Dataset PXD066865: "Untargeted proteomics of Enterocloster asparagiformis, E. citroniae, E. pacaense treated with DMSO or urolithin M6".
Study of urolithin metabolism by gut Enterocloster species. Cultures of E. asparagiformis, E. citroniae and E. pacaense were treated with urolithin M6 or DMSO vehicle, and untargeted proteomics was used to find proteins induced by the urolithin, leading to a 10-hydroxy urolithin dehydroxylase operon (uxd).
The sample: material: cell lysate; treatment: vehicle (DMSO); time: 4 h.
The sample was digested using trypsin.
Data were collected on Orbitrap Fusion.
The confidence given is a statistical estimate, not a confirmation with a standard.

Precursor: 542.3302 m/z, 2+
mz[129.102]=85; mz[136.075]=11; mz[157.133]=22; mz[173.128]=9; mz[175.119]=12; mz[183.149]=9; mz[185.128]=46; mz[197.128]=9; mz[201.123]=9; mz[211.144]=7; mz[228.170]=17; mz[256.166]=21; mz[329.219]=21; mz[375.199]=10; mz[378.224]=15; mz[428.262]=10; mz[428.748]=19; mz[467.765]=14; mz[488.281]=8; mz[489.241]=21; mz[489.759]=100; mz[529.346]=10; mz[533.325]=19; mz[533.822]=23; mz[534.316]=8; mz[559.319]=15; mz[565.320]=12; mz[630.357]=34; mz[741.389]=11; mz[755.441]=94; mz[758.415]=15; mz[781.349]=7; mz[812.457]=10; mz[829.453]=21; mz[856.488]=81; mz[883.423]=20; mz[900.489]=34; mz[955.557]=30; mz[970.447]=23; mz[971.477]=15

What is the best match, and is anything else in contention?
KVTPEIAAVR (confidence 99%)

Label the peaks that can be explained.
- y1, 175.119
- b2-NH3, 211.144
- b2, 228.170
- int. IAA, 256.166
- b3, 329.219
- y7²⁺, 378.224
- y8²⁺, 428.748
- y5, 529.346
- parent-H2O²⁺, 533.325
- parent-H2O²⁺ M+1, 533.822
- y7, 755.441
- y8, 856.488
- y9, 955.557

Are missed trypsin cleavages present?
1, after K1.

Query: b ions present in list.
b2 and b3.

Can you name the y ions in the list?
y1, y5, y7, y8 and y9.

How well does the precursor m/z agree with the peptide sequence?
The calculated value is m/z 542.3297, and the resulting error is +1.0 ppm.